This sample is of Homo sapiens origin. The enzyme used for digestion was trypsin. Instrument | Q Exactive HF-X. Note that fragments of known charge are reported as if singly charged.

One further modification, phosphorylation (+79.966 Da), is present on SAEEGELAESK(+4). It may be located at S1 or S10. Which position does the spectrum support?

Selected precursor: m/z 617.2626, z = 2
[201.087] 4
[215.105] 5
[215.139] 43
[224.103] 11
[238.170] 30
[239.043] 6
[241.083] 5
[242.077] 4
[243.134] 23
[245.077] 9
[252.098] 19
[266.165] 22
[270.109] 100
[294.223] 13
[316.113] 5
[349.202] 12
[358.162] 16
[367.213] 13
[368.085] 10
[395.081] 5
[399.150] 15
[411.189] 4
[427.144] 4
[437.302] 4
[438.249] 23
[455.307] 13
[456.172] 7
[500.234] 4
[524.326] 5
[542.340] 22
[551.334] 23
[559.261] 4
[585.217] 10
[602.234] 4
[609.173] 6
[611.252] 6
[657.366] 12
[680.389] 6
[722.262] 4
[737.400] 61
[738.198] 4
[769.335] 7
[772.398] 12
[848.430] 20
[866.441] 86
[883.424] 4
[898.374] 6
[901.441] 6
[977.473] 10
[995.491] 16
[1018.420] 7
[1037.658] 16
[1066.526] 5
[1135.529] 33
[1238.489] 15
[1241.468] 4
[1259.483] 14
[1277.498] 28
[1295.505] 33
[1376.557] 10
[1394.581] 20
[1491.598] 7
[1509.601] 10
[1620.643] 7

A fit to y2 at 238.170, y7 at 737.400 and y8 at 866.441 is obtained with S1 and not with S10. Assigned site S1: S(ph)AEEGELAESK(+4).

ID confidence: 0.99
Peak labels: 201.087 is int AE; 215.139 is int EL-CO; 238.170 is y2; 239.043 is b2; 243.134 is int EL; 270.109 is b3-H3PO4; 316.113 is int EEG; 349.202 is y3-H2O; 367.213 is y3; 368.085 is b3; 399.150 is b4-H3PO4; 438.249 is y4; 456.172 is b5-H3PO4; 551.334 is y5; 585.217 is b6-H3PO4; 737.400 is y7; 769.335 is b8-H3PO4; 848.430 is y8-H2O; 866.441 is y8; 898.374 is b9-H3PO4; 977.473 is y9-H2O; 995.491 is y9; 1066.526 is y10